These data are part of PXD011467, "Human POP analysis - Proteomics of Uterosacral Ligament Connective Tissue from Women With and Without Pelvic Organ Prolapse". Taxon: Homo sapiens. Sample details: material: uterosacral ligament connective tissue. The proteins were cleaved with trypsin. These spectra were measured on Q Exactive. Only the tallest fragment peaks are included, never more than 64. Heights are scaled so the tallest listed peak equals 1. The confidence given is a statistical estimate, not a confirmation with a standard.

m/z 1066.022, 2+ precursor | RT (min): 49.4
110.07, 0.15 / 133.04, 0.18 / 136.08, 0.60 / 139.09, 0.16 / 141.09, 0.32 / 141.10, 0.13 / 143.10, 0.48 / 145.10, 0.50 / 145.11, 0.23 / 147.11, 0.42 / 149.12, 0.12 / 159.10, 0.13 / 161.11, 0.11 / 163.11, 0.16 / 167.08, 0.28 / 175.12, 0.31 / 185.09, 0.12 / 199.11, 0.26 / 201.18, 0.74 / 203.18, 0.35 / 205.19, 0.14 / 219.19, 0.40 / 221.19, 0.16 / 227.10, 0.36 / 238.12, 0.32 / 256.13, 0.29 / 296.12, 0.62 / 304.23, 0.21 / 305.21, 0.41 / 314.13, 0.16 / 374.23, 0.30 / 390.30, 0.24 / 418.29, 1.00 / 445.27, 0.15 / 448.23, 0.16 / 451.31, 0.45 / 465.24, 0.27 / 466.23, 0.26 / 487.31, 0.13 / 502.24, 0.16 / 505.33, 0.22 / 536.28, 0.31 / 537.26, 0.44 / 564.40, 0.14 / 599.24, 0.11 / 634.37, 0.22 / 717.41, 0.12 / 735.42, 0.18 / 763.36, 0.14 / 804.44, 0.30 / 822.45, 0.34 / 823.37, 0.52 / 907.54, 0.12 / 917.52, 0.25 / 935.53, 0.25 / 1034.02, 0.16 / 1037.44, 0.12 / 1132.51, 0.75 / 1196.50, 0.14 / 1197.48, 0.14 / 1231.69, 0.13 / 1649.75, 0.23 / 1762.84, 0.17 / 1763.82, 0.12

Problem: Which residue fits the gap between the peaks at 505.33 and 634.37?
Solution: The gap comes to 129.04. The residue that fits is glutamate (E), residue mass 129.04.

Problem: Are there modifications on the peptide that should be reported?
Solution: Yes. Modification(s): an iTRAQ 8-plex tag on the N-terminus, oxidation on M10 and carbamidomethylation on C13.

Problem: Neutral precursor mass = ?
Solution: 2130.029 Da, found by subtracting 1.00728 from the m/z and multiplying the difference by 2.

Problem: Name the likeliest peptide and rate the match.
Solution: [iTRAQ8plex]-ISETSLPPDM[Oxidation]YEC[Carbamidomethyl]LR
Conf.: almost certain, 99%

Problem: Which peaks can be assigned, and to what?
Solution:
418.29 → b1
1132.51 → y9-CH4SO
136.08 → imm(Y)
823.37 → y6-CH4SO
822.45 → b5
175.12 → y1
804.44 → b5-H2O
917.52 → b6-H2O
935.53 → b6
390.30 → a1
1649.75 → y14-CH4SO
634.37 → b3
505.33 → b2
133.04 → imm(C(cam))
735.42 → b4
1034.02 → precursor-CH4SO²⁺
448.23 → y3
1196.50 → y9
487.31 → b2-H2O
907.54 → a6
717.41 → b4-H2O

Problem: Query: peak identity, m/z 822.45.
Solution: m/z 822.45 is identified as b5, representing the first 5 residues (ISETS), charge 1+.

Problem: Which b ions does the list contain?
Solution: b1, b2, b3, b4, b5 and b6.

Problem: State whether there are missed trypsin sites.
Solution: No.

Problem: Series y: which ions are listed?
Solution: y1, y3 and y9.